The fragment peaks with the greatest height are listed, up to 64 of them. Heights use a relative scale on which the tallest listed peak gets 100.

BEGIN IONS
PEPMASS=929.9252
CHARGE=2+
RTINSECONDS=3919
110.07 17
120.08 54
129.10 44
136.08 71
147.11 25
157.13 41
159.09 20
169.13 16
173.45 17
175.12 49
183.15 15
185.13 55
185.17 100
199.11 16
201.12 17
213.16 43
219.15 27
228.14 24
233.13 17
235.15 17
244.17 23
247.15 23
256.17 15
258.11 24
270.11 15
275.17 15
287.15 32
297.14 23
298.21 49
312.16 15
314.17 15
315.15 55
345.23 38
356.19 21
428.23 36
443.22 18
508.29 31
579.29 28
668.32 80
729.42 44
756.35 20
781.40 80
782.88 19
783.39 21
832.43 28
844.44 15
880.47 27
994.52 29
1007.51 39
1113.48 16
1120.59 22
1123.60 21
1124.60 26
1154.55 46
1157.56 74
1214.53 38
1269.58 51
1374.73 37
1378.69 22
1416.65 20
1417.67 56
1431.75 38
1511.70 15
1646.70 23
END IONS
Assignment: IVDDFDC[+57.0215]NVIC[+57.0215]YGLR (99%)
PTMs: carbamidomethylation on C7 and carbamidomethylation on C11
Precursor error: -1.7 ppm
Share of listed intensity explained: 37%
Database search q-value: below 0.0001
Stretches of unproven order: I1-V2, G13-L14
Interpreted peaks: 175.12 [y1] | 345.23 [y3] | 508.29 [y4] | 668.32 [y5] | 781.40 [y6] | 880.47 [y7] | 994.52 [y8] | 1154.55 [y9] | 1269.58 [y10] | 1416.65 [y11] | 1646.70 [y13] | 213.16 [b2] | 443.22 [b4] | 185.17 [a2] | 120.08 [immonium F] | 136.08 [immonium Y]

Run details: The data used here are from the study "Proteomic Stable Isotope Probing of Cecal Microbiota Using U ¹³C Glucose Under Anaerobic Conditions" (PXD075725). Recorded for this sample: organism: mouse cecal microbiota; treatment: 100% U-13C glucose labelling; medium: deoxygenated M9 medium with 0.3 g/L sodium thioglycolate; setting: anaerobic incubation. Digestion protease: trypsin. Acquisition details: instrument Orbitrap Fusion Lumos, fragmentation HCD.